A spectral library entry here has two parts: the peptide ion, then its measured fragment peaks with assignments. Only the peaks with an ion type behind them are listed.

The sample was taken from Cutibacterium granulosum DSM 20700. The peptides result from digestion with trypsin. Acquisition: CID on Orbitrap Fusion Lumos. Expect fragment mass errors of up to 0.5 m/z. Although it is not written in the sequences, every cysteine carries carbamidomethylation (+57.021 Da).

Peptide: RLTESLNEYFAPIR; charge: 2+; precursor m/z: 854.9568
368.32 27 y3-NH3, 456.42 23 y4, 500.39 21 b4, 766.48 60 y6, 767.35 31 y6 iso1, 845.80 100 precursor-H2O 2+,
895.61 18 y7, 943.61 56 b8, 944.60 22 b8 iso1, 1106.54 13 b9, 1209.69 59 y10, 1210.58 20 y10 iso1,
1324.69 58 b11, 1325.82 27 b11 iso1, 1439.92 16 y12, 1534.93 24 b13
Confidence in the match: 99%